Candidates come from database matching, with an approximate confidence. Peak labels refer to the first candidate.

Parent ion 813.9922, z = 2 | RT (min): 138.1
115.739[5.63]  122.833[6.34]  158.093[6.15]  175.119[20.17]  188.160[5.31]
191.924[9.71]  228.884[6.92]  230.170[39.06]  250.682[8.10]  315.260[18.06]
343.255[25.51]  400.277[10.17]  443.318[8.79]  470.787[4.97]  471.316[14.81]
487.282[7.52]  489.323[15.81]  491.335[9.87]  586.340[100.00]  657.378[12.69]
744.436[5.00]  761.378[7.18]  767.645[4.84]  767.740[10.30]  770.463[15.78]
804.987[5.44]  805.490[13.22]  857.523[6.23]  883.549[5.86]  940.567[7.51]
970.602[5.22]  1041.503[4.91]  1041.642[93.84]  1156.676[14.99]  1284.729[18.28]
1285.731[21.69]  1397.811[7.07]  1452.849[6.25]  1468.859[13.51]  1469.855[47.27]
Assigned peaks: y1-NH3 = 158.09, y1 = 175.12, tag ion = 230.17, a1 = 315.26, b1 = 343.26, b2 = 400.28, a3 = 443.32, b3 = 471.32, b4 = 586.34, b5 = 657.38, y8 = 744.44, b6 = 770.46, p-H2O++ = 804.99, y9 = 857.52, b7 = 883.55, b8 = 940.57, y10 = 970.60, y11 = 1041.64, y12 = 1156.68, y14 = 1284.73, y14 isotope = 1285.73, b14 = 1452.85
Proposed sequence: (tmt)-LGAN(deam)AILGVSLAAAR
ID confidence: 0.99
Modified residues: a TMT 6/10/11-plex tag on the N-terminus and deamidation on N4
Precursor error: +1.9 ppm
Source protein: Enolase (eno, A0A171JAF8)
Location: 106-120
Species: Lacticaseibacillus rhamnosus
Stretches of unproven order: V9-A14

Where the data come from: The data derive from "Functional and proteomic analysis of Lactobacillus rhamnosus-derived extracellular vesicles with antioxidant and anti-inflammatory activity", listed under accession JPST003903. Sample origin: Lacticaseibacillus rhamnosus. Conditions of this sample: strain: BS-Pro-8 (KCTC 15876BP); material: bacterial vesicles (extracellular vesicles and cell-derived vesicles, pooled); method: TMT 6-plex, nano-LC C18, Orbitrap Exploris 480; tmt channels: extracellular vesicles and cell-derived vesicles. Cleaved with trypsin. Fragmented by HCD.